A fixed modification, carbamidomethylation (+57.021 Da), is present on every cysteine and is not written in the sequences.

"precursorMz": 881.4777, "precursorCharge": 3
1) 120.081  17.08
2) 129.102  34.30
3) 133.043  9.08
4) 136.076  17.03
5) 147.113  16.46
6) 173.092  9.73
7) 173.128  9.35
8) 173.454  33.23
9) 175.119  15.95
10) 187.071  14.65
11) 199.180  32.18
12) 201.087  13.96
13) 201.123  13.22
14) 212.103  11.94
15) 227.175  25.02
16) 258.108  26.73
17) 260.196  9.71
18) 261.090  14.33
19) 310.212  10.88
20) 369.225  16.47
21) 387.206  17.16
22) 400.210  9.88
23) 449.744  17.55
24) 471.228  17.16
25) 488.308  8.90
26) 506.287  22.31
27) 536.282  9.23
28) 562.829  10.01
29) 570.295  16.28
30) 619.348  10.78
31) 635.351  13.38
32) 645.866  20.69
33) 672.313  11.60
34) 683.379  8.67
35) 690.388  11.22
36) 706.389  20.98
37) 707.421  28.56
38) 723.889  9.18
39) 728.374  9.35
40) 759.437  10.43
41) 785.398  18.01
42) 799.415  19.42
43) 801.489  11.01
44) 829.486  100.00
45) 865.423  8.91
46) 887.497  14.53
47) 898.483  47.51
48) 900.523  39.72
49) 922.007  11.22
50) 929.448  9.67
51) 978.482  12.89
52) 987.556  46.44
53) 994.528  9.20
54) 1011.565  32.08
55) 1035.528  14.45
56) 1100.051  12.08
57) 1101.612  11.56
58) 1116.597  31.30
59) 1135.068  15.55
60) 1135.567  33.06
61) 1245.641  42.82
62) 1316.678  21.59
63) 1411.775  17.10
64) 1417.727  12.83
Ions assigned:
y1	147.113
y2	260.196
y4	488.308
y5	619.348
y7	829.486
y8	900.523
y9	987.556
y10	1116.597
y11	1245.641
y12	1316.678
y13	1417.727
b2	227.175
b3	387.206
b6	728.374
b7	799.415
b8	898.483
b9	1011.565
y1-H2O	129.102
a2	199.180
int(TA)	173.092
int(AE)	201.087
int(ME)	261.090
int(PIME)	471.228
int(PIMEV)	570.295
int(PIMEVL)	683.379
Imm-C(cam)	133.043
Top hit: IICVNQAVLLTTAEESAPIMEVLK, secure, 99%
Mods: only the fixed ones | Monoisotopic mass: 2641.4071 Da | Precursor mass error: +1.6 ppm | Intensity explained: 53% | Bonds covered: 17 of 23 | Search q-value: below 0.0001 | Protein match: SirA-like domain-containing protein (SMUL_2857, A0AA86AP47) | Protein's organism: Sulfurospirillum multivorans | Precursor neutral mass: 2641.411 Da | Residues whose order the peaks leave open: V4-Q6, L10-T11, P18-I19, E21-V22

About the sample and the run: Organisms in this study: Sulfurospirillum multivorans and Sulfurospirillum cavolei NBRC 109482. Cells lysed by bead mill; crude extract run briefly into SDS gel, band excised, reduced, alkylated, trypsin digested, ZipTip desalted; nano-LC C18 90 min gradient, Orbitrap Fusion DDA with HCD. The sample: material: cells; extract: crude extract, short SDS gel cleanup. The proteins were cleaved with trypsin. Tandem mass spectra were obtained on Orbitrap Fusion by means of HCD fragmentation.